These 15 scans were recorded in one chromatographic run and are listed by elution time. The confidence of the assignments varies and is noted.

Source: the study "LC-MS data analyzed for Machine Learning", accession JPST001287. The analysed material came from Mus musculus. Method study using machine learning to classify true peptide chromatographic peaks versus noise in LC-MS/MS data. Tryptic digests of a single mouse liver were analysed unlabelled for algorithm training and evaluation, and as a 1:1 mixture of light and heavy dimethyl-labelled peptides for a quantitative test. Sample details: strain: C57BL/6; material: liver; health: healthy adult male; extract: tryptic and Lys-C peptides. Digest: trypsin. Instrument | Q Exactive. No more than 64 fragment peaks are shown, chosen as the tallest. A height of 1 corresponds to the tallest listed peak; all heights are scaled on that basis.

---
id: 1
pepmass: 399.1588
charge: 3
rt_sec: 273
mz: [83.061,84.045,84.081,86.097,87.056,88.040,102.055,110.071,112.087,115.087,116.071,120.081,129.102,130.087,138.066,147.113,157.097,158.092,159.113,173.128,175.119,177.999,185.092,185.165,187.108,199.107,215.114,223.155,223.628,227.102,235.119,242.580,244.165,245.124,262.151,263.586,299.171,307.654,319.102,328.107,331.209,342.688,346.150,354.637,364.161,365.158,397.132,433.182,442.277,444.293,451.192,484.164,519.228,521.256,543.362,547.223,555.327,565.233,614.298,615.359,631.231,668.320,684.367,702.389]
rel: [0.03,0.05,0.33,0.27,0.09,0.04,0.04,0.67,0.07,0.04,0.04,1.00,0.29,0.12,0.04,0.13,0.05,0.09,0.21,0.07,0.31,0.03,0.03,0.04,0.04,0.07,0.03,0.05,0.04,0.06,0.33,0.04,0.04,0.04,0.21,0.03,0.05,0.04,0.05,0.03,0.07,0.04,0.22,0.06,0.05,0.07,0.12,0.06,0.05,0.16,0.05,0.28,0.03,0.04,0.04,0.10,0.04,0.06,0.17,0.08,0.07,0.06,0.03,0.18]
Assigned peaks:
y1: 175.119
y2: 262.151
y3: 484.164
y4: 631.231
b2: 235.119
b3: 364.161
b4: 451.192
b5: 565.233
y1-NH3: 158.092
y2-NH3: 245.124
b3-H2O: 346.150
b4-H2O: 433.182
b5-H2O: 547.223
int(PE-CO): 199.107
int(PE): 227.102
E-H2O immonium: 84.045
N immonium: 87.056
E immonium: 102.055
H immonium: 110.071
R-NH3 immonium: 112.087
F immonium: 120.081
Potential peptides:
1) HPESNFC(+119.00)SR | 0.90
Share of listed intensity explained: 53%
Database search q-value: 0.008

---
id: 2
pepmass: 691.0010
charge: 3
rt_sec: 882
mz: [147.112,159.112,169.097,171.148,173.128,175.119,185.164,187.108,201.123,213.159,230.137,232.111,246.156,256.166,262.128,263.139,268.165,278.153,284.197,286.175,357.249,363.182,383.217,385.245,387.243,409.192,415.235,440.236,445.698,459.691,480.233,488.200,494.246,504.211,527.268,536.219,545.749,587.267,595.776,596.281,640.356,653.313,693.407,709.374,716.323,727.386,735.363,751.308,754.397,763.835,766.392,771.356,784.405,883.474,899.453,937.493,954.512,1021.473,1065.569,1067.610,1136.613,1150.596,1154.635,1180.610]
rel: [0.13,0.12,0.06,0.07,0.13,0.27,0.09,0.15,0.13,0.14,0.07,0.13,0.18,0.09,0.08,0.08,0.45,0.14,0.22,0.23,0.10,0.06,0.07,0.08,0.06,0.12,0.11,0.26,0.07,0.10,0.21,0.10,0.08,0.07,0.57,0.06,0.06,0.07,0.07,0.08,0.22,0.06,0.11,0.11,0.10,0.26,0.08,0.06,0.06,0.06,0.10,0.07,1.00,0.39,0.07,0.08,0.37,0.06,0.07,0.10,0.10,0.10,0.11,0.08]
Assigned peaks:
y1: 175.119
y2: 246.156
y3: 383.217
y4: 440.236
y5: 527.268
y6: 640.356
y7: 727.386
y8: 784.405
y9: 883.474
y10: 954.512
y12: 1154.635
b2: 187.108
b3: 286.175
b4: 385.245
b15++: 716.323
y7-H2O: 709.374
y8-H2O: 766.392
y10-NH3: 937.493
y12-H2O: 1136.613
b2-H2O: 169.097
b3-H2O: 268.165
a2: 159.112
a4: 357.249
int(SL-CO): 173.128
int(VL-CO): 185.164
int(SL): 201.123
int(VL): 213.159
int(LAV): 284.197
Potential peptides:
1) VSVVLGGDHSLAVGSISGHAR with an iron(III) ion in place of three protons (+52.911 Da) (unlocalised) | 0.90

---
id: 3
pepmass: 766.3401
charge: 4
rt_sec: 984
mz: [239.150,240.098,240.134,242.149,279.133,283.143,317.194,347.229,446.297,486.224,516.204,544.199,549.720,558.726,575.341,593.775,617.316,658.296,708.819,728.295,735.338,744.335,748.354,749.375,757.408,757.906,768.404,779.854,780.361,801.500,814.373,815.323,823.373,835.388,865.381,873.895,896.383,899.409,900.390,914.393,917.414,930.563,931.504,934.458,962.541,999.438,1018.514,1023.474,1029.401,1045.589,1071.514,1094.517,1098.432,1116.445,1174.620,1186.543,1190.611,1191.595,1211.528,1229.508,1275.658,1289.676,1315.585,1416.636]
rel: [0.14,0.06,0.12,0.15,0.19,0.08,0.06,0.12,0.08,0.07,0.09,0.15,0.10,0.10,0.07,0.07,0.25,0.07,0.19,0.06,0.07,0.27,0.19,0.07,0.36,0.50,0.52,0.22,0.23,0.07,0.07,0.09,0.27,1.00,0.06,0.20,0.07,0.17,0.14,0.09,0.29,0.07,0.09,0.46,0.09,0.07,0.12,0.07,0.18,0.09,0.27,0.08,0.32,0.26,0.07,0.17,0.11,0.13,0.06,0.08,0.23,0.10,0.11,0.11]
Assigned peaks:
y3: 317.194
y6: 617.316
y7: 748.354
y8: 835.388
y9: 934.458
y10: 1071.514
y11: 1186.543
y11++: 593.775
y12: 1315.585
y12++: 658.296
y13: 1416.636
y13++: 708.819
y14++: 744.335
y15++: 779.854
y16++: 823.373
y17++: 873.895
y18++: 917.414
b4: 544.199
b7: 815.323
b8: 914.393
b9: 1029.401
b10: 1116.445
b10++: 558.726
y14-H2O++: 735.338
y16-H2O++: 814.373
b8-H2O: 896.383
b10-H2O: 1098.432
b10-H2O++: 549.720
b17-H2O++: 865.381
a4: 516.204
y15++ isotope: 780.361
Potential peptides:
1) ALC(+119.00)HPSSVDSLSTSAATEDHVSMGGWAAR | 0.85
Share of listed intensity explained: 58%
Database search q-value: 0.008

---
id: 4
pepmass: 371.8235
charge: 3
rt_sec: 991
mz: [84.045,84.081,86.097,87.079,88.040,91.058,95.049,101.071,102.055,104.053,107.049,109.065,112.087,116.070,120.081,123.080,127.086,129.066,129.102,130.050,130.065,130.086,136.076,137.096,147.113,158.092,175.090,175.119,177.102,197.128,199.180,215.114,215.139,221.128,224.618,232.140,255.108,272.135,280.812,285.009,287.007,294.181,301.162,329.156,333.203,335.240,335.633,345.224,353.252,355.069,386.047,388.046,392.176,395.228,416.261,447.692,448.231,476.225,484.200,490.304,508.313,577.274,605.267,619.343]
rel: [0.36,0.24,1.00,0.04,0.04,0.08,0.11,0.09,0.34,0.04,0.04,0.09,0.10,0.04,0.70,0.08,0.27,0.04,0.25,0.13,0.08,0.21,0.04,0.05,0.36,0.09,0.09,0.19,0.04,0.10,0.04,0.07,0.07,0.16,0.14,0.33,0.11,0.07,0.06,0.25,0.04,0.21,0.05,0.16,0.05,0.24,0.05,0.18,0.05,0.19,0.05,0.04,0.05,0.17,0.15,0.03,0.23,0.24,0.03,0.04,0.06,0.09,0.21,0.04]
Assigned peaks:
y1: 175.119
y2: 232.140
y3: 345.224
y4: 416.261
y1-NH3: 158.092
y2-NH3: 215.114
a2: 175.090
E-H2O immonium: 84.045
L/I immonium: 86.097
E immonium: 102.055
M immonium: 104.053
R-NH3 immonium: 112.087
Potential peptides:
1) AMEIAEALGR, carrying an iron(III) ion in place of three protons (+52.911 Da) at an undetermined site | 0.40

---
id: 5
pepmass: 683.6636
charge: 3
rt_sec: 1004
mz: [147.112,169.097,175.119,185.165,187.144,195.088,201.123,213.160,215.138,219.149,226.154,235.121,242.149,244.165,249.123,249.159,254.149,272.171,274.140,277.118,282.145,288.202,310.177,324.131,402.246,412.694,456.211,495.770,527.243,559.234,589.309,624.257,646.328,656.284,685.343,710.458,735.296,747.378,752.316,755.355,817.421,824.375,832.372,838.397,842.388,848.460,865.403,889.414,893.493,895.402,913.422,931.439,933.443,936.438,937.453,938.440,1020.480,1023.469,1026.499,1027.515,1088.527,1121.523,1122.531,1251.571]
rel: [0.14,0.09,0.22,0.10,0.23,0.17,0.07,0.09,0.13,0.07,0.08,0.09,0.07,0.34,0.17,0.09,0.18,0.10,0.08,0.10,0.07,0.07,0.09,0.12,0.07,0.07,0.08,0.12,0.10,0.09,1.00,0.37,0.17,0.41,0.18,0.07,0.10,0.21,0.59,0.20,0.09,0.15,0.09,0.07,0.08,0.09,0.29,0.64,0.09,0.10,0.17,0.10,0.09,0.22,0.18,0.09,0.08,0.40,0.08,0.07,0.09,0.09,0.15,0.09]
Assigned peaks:
y1: 175.119
y2: 288.202
y3: 402.246
y4: 624.257
y5: 752.316
y6: 865.403
y7: 936.438
y8: 1023.469
y9: 1122.531
y10: 1251.571
y16++: 889.414
b11: 1026.499
y5-NH3: 735.296
y15-NH3++: 832.372
b3-H2O: 254.149
a3: 244.165
int(PPS): 282.145
int(PPSSS): 456.211
int(PPSSSA): 527.243
int(PSSSAE): 559.234
Potential peptides:
1) ASLPPSSSAEVSAIQC(+119.00)NIR | 0.90
Share of listed intensity explained: 41%
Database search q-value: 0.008

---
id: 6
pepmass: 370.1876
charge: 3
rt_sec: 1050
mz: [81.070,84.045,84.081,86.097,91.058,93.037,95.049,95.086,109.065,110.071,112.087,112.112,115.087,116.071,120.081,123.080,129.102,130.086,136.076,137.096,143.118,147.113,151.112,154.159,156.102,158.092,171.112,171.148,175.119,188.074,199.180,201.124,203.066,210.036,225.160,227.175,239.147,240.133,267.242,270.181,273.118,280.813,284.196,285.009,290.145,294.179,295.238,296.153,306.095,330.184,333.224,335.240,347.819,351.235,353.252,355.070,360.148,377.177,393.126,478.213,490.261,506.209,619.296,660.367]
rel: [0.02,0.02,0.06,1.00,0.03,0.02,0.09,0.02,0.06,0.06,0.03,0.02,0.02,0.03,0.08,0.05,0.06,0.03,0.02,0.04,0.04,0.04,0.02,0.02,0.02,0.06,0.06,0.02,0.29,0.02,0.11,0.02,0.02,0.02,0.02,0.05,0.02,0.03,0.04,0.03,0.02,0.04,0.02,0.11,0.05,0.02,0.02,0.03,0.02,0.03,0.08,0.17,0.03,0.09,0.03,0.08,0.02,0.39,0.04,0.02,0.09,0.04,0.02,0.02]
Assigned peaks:
y1: 175.119
y2: 290.145
y3: 377.177
y4: 490.261
y6: 660.367
b2: 227.175
b4: 506.209
b5: 619.296
y1-NH3: 158.092
y2-NH3: 273.118
y3-NH3: 360.148
a2: 199.180
a4: 478.213
int(GL-CO): 143.118
int(GL): 171.112
int(LS): 201.124
int(SD): 203.066
int(GLL): 284.196
int(LC(+119.00)G): 393.126
L/I immonium: 86.097
R-NH3 immonium: 112.087
Potential peptides:
1) LLC(+119.00)GLLSDR | 0.90
Share of listed intensity explained: 58%
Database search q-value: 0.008

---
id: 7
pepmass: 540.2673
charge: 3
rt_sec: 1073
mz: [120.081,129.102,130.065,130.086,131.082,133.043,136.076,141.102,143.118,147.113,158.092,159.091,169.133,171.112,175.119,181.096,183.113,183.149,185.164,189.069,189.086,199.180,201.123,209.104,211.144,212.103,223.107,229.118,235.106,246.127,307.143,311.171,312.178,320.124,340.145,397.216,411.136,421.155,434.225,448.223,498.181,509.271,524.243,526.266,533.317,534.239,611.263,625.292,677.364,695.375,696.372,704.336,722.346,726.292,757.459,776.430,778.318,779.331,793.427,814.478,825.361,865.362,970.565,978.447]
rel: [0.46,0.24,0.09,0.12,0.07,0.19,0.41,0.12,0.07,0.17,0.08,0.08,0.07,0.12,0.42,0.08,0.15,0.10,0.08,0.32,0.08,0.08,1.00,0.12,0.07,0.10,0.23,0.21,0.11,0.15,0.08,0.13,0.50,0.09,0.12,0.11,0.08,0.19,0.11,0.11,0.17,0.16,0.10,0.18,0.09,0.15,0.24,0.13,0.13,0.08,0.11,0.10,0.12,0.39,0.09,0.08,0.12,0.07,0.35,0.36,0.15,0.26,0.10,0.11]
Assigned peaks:
y1: 175.119
y3: 498.181
y4: 611.263
y5: 726.292
y6: 825.361
b5: 509.271
b7: 695.375
y1-NH3: 158.092
b7-H2O: 677.364
b8-H2O: 776.430
a2: 169.133
Potential peptides:
1) VPTPNVSVVDLTC(+119.00)R | 0.85
Share of listed intensity explained: 18%
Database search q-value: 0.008

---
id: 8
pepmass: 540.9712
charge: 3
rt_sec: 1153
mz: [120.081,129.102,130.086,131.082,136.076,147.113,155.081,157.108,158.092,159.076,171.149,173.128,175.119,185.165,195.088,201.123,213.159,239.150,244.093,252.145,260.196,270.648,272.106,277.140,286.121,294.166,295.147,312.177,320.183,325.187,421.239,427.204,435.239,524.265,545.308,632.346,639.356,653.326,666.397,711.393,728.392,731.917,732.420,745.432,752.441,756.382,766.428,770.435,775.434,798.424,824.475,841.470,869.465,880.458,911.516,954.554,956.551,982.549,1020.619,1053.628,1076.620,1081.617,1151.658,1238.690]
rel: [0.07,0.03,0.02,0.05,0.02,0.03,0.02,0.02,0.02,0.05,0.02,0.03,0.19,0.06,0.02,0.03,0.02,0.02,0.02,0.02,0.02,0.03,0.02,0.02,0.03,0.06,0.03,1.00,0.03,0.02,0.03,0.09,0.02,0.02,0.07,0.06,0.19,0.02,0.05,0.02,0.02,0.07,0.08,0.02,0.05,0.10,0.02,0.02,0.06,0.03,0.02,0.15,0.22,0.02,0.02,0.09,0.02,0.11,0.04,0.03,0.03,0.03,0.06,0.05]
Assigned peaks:
y1: 175.119
y2: 312.177
y3: 427.204
y4++: 270.648
y5: 639.356
y5++: 320.183
y6: 752.441
y10: 1076.620
y12++: 666.397
y13++: 731.917
y14++: 775.434
b2: 159.076
b8: 756.382
b9: 869.465
b9++: 435.239
b10: 982.549
b11: 1081.617
y1-H2O: 157.108
y1-NH3: 158.092
y2-H2O: 294.166
y14-H2O++: 766.428
b3-H2O: 272.106
a2: 131.082
a9: 841.470
a10: 954.554
a11: 1053.628
int(PG): 155.081
int(LV-CO): 185.165
int(LV): 213.159
int(PGGL): 325.187
y13++ isotope: 732.420
Potential peptides:
1) ASMVRPGGLLVIDHR | 0.99
Share of listed intensity explained: 76%
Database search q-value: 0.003

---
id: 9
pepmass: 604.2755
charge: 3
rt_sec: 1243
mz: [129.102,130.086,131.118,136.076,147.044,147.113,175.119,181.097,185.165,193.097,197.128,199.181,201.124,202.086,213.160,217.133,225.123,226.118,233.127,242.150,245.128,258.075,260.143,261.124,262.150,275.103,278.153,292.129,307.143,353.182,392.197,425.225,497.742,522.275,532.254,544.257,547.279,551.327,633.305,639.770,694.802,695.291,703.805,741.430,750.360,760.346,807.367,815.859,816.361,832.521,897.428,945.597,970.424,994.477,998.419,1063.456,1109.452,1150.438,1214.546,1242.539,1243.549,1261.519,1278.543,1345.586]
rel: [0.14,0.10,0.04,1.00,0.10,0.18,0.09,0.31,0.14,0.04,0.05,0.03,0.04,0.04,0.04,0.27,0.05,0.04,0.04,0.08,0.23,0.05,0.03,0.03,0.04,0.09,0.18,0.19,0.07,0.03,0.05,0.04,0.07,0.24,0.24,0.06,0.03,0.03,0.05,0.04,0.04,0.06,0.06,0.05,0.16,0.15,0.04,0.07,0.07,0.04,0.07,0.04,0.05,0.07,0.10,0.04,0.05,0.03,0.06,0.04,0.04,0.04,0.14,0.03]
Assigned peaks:
y1: 147.113
y2: 278.153
y3: 425.225
y4: 522.275
y8: 1063.456
y10: 1278.543
y10++: 639.770
y11++: 703.805
y12++: 760.346
b2: 292.129
y1-H2O: 129.102
y1-NH3: 130.086
y2-H2O: 260.143
y2-NH3: 261.124
y10-NH3: 1261.519
y11-H2O++: 694.802
y11-NH3++: 695.291
y13-NH3++: 815.859
b2-NH3: 275.103
int(PF-CO): 217.133
int(QL): 242.150
int(PF): 245.128
Y immonium: 136.076
y13-NH3++ isotope: 816.361
Potential peptides:
1) YQLQSQENFEPFMK and a sodium ion in place of a proton (+21.982 Da), position not fixed by the fragments | 0.90

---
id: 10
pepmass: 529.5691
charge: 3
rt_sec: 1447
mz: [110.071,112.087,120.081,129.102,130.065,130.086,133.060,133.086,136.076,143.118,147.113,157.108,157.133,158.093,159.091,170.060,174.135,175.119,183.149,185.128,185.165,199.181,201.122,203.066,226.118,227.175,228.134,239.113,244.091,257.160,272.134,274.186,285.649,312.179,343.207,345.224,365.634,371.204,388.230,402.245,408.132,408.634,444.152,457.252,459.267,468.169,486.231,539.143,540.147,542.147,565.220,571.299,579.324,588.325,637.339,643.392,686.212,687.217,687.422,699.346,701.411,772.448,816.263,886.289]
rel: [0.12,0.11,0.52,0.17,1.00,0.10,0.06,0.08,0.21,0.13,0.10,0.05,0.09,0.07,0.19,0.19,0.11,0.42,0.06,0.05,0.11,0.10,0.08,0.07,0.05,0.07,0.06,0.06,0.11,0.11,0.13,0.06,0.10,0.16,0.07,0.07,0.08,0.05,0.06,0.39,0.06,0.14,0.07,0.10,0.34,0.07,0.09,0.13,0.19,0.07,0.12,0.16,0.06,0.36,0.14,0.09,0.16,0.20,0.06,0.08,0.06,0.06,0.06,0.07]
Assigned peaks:
y1: 175.119
y2: 274.186
y3: 345.224
y4: 402.245
y5: 588.325
y6: 701.411
y7: 772.448
b2: 272.134
b3: 371.204
b4: 539.143
b5: 686.212
b6++: 408.132
b7: 886.289
y1-H2O: 157.108
y1-NH3: 158.093
y2-NH3: 257.160
y5-NH3: 571.299
a3: 343.207
int(GAV): 228.134
R-NH3 immonium: 112.087
F immonium: 120.081
W immonium: 159.091
Potential peptides:
1) RDVDFEAIWGAVR and an iron(III) ion in place of three protons (+52.911 Da), position not fixed by the fragments | 0.90

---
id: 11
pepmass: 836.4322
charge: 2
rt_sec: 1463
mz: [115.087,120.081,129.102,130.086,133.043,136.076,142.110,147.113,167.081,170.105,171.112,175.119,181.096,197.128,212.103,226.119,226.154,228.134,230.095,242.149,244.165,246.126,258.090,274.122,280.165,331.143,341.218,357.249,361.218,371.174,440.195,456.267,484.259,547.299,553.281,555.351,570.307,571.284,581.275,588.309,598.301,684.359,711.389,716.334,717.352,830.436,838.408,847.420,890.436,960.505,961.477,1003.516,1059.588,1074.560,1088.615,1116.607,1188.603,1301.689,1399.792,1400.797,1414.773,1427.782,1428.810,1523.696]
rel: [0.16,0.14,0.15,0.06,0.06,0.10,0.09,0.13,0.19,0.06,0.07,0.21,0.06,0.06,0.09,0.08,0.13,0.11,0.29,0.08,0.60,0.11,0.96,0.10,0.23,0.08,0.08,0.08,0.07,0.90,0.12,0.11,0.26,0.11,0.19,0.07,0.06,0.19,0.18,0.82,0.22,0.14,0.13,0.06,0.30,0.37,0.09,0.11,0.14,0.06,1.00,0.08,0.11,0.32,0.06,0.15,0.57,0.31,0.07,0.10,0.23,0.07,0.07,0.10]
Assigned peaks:
y1: 175.119
y5: 588.309
y6: 717.352
y7: 830.436
y8: 961.477
y9: 1074.560
y10: 1188.603
y11: 1301.689
y12: 1414.773
b2: 258.090
b3: 371.174
b4: 484.259
b5: 598.301
b6: 711.389
y5-NH3: 571.284
b5-NH3: 581.275
a2: 230.095
a4: 456.267
a5: 570.307
int(PQ): 226.119
int(LN): 228.134
int(C(+57.02)L-CO): 246.126
int(C(+57.02)L): 274.122
int(LLN): 341.218
C(cam) immonium: 133.043
Potential peptides:
1) PC(+57.02)LLNIMIEPQSTR | 0.99
Share of listed intensity explained: 64%
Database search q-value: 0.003

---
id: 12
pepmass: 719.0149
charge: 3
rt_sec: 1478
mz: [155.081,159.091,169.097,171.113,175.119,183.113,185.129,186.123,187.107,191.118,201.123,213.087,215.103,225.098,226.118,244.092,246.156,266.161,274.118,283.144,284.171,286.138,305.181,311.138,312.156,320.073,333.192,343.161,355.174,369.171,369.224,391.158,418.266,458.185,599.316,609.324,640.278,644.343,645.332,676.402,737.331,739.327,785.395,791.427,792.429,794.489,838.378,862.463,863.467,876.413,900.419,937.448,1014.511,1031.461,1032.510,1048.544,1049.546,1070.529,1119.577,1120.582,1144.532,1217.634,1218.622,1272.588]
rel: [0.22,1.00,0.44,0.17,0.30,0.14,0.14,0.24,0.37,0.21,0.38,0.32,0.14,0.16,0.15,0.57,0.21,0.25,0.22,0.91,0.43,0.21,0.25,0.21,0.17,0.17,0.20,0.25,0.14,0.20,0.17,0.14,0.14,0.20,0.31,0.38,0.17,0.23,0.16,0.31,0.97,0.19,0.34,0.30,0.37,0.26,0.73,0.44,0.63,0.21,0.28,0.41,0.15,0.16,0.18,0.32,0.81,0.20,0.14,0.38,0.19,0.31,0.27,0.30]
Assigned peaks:
y3: 305.181
y4: 418.266
y5: 640.278
y6: 737.331
y6++: 369.171
y7: 838.378
y8: 937.448
b2: 186.123
b3: 333.192
b6: 644.343
b10: 1032.510
y2-NH3: 201.123
b2-NH3: 169.097
b10-H2O: 1014.511
int(PDV): 312.156
W immonium: 159.091
Potential peptides:
1) GKFPDVPGFSWVTPC(+119.00)ISAK | 0.90
Share of listed intensity explained: 30%
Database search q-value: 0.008

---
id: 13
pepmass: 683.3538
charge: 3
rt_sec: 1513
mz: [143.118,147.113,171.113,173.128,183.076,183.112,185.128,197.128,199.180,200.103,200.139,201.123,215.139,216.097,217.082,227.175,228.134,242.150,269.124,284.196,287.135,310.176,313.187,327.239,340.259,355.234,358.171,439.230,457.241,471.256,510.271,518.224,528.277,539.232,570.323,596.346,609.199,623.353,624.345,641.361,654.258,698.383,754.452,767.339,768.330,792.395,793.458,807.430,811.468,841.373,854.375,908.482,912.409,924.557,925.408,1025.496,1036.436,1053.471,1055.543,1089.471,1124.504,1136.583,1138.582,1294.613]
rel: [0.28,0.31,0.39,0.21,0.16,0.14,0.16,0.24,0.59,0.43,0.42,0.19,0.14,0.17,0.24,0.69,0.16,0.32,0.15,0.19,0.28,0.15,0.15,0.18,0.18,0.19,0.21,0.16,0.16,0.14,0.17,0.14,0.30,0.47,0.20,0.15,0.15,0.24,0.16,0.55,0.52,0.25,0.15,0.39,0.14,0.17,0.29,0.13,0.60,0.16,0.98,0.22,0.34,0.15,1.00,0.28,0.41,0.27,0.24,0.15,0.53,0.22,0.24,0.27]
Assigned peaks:
y1: 147.113
y4: 539.232
y5: 654.258
y6: 767.339
y7: 854.375
y8: 925.408
y9: 1053.471
y10: 1124.504
y12: 1294.613
b2: 171.113
b3: 284.196
b4: 355.234
b6: 570.323
b7: 641.361
b8: 754.452
b9: 811.468
b10: 924.557
y9-NH3: 1036.436
b7-H2O: 623.353
b9-H2O: 793.458
a2: 143.118
a4: 327.239
int(SL-CO): 173.128
int(SL-H2O): 183.112
int(IA): 185.128
int(QA): 200.103
int(SL): 201.123
int(SQ): 216.097
int(GIA): 242.150
int(ASQ-H2O): 269.124
int(ASQ): 287.135
int(QAL): 313.187
int(ASQA): 358.171
Potential peptides:
1) IGIASQALGIAQASLDC(+119.00)AVK | 0.85
Share of listed intensity explained: 61%
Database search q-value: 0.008

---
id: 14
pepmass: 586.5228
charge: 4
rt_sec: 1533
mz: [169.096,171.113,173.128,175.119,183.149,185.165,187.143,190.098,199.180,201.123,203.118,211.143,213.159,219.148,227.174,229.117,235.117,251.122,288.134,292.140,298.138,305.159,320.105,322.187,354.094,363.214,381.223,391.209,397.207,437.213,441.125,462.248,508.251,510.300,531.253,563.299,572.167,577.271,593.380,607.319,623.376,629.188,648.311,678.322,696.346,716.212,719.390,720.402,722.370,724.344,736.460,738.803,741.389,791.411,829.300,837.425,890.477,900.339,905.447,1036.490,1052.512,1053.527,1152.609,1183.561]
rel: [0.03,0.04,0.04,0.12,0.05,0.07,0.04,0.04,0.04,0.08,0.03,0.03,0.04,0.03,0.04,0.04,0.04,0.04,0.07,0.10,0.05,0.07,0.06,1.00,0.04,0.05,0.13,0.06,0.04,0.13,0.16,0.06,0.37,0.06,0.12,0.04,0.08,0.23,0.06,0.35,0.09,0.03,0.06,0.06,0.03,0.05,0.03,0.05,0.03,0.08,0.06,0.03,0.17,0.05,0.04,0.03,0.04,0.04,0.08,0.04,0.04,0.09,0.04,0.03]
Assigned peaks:
y1: 175.119
y2: 322.187
y3: 437.213
y4: 508.251
y5: 607.319
y6: 720.402
y9: 1053.527
y10: 1152.609
y13++: 722.370
b3: 441.125
b4: 572.167
b5: 629.188
b6: 716.212
b7: 829.300
b8: 900.339
b14++: 738.803
y2-NH3: 305.159
y20-NH3++: 1052.512
int(AP): 169.096
int(VA): 171.113
int(SL-CO): 173.128
int(LV-CO): 185.165
int(SL): 201.123
int(LV): 213.159
int(PGH): 292.140
int(PGHV): 391.209
int(PGHVA): 462.248
int(PGHVAD): 577.271
Potential peptides:
1) C(+119.00)AFMGSLAPGHVADFLVADFR | 0.85
Share of listed intensity explained: 63%
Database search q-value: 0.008

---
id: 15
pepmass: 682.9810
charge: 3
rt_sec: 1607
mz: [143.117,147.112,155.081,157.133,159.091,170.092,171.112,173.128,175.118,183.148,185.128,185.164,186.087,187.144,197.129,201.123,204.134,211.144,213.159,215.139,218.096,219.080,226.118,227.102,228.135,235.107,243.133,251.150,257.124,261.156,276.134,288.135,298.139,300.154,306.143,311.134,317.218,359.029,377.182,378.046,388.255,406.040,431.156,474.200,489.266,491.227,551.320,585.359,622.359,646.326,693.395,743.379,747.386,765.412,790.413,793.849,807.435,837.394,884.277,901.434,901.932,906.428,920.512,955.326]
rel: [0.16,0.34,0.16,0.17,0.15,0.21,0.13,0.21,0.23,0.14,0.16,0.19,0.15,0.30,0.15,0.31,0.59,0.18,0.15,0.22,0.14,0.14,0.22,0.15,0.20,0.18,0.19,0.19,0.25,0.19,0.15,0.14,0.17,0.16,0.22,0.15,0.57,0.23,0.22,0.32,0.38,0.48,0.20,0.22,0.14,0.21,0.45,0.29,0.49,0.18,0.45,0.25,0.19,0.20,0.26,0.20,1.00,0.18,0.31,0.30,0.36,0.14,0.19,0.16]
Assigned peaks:
y1: 147.112
y2: 204.134
y3: 317.218
y4: 388.255
y5: 551.320
y6: 622.359
y7: 693.395
y8: 807.435
y9: 920.512
b2: 219.080
b8: 884.277
b9: 955.326
y8-NH3: 790.413
y18-NH3++: 906.428
int(NAA): 257.124
int(AAY): 306.143
int(AAYA): 377.182
Potential peptides:
1) MSMPEALAAATINAAYALGK and an iron(III) ion in place of three protons (+52.911 Da), position not fixed by the fragments | 0.90